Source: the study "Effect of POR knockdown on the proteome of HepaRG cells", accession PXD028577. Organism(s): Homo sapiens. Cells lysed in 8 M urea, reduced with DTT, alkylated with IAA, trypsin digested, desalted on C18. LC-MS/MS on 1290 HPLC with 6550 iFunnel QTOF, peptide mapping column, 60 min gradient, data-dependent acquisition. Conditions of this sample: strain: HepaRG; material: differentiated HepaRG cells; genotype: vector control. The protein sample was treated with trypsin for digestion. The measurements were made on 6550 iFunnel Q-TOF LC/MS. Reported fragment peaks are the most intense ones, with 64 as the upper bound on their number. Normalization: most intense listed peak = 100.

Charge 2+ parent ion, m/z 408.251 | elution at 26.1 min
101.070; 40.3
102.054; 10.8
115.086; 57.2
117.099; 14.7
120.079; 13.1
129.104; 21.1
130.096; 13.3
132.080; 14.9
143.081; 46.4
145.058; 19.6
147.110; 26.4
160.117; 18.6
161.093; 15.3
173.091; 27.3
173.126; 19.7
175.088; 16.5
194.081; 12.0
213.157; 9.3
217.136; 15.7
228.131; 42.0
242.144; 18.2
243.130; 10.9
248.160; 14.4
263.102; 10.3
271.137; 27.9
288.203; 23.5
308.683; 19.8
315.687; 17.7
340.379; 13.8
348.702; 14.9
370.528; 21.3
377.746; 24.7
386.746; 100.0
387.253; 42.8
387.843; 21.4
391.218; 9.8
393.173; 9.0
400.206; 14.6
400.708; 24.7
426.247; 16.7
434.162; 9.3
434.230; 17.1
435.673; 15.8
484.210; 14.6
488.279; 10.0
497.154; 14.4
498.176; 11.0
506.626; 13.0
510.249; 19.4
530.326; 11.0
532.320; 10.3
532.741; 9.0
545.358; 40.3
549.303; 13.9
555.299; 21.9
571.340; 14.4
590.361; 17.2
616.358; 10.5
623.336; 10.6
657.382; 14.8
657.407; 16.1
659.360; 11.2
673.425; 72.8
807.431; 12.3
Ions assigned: no ion series assigned
Leading candidate: unknown
Precursor neutral mass: 814.487 Da